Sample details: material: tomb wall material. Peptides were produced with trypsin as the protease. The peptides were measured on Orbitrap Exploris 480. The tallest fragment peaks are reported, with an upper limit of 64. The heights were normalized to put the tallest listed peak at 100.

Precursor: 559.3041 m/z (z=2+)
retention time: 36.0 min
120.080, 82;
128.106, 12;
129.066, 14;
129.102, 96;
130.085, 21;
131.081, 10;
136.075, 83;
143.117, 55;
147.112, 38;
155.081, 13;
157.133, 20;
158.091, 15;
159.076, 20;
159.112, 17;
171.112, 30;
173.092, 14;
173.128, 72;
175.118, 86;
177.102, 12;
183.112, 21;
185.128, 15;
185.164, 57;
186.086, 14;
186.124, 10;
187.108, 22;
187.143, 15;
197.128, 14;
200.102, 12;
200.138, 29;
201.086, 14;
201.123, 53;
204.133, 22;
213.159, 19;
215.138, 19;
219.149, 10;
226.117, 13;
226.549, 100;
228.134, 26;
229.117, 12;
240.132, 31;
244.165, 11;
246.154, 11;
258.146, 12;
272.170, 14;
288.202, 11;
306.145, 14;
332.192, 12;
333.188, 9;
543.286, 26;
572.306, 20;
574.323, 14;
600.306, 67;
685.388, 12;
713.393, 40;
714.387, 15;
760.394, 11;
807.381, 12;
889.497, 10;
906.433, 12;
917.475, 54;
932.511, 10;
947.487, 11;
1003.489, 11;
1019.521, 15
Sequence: VTGFLGPNGAGK
Confidence: 0.99
Modified residues: none
Mass error: +0.8 ppm
Intensity explained: 42%
Backbone bonds with an ion: 8 of 11
Observed mass: 1116.594 Da
Fragment matches: y1 147.112, y2 204.133, y4 332.192, y6 543.286, y7 600.306, y8 713.393, y10 917.475, b2 201.123, b3 258.146, y1-H2O 129.102, y1-NH3 130.085, y2-H2O 186.124, y2-NH3 187.108, b2-H2O 183.112, b3-H2O 240.132, a2 173.128, int(GAG) 186.086, int(TGF) 306.145, imm(F) 120.080